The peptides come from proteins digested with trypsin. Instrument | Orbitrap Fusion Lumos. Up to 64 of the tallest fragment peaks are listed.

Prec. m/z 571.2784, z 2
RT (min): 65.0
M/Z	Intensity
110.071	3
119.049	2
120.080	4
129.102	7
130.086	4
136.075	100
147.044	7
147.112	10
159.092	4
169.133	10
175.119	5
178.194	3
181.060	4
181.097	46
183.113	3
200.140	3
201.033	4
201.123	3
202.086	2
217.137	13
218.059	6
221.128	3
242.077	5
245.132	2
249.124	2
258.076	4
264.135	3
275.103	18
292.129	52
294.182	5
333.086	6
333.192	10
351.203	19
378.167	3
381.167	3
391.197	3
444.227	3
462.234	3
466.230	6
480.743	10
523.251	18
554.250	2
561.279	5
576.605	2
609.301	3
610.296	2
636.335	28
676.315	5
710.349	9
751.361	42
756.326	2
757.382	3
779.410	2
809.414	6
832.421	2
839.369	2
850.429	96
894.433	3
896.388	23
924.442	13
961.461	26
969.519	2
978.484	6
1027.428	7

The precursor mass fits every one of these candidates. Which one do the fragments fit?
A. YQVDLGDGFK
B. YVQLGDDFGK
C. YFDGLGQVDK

A; YQVDLGDGFK. The number of matched b and y ions is 11 for A, 6 for B and 2 for C.

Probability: 0.99
What each peak is: imm F (120.080) | y1-H2O (129.102) | y1-NH3 (130.086) | imm Y (136.075) | y1 (147.112) | a2 (264.135) | b2-NH3 (275.103) | b2 (292.129) | y2 (294.182) | y3 (351.203) | b3 (391.197) | y4 (466.230) | y9-H2O^2 (480.743) | y5 (523.251) | y6 (636.335) | y7 (751.361) | y8-H2O (832.421) | y8 (850.429) | y9-NH3 (961.461) | y9 (978.484)
Likely co-fragmented peptide: GC(cam)DVTFEWK (2+), giving b2 (218.059) | b3 (333.086) | y2 (333.192) | y3 (462.234) | y4 (609.301) | y5 (710.349) | y6 (809.414) | y7 (924.442)